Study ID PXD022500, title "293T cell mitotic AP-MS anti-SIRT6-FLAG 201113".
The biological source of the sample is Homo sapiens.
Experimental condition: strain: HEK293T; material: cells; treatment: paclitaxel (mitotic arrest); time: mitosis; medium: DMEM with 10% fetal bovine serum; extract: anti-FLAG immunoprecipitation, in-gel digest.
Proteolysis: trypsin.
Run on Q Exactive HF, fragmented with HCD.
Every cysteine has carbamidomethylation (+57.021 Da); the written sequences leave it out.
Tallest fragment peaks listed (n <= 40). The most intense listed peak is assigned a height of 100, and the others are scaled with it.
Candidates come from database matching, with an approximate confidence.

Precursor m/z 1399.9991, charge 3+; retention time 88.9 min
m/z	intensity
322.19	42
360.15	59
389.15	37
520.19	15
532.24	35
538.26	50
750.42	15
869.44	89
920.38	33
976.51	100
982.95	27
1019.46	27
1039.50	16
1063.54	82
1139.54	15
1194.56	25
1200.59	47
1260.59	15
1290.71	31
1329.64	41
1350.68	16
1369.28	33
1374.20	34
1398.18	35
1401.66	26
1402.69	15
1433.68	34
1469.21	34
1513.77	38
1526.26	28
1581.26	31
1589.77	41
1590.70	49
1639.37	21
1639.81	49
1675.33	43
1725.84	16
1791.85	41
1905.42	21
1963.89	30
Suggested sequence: LDCPFDTAVQLAAYNLQAELGDYDLAEHSPELVSEFR isolated at M+1, highly likely, 85%
Explained intensity: 63%
Bond coverage: 16 of 36
Source protein: Band 4.1-like protein 5 (EPB41L5, Q9HCM4)
Protein's organism: Homo sapiens
Fragment ions: 322.19 is y2; 360.15 is PFD internal; 389.15 is b3; 520.19 is DCPF internal; 532.24 is PFDTA internal; 538.26 is y4; 750.42 is y6; 920.38 is b8; 976.51 is y8; 1019.46 is b9; 1063.54 is y9; 1194.56 is y21-NH3 2+; 1200.59 is y10; 1260.59 is b11; 1329.64 is y11; 1398.18 is y24 2+; 1433.68 is y25 2+; 1469.21 is y26 2+; 1513.77 is y13; 1581.26 is y28-NH3 2+; 1589.77 is y28 2+; 1791.85 is y15; 1963.89 is y17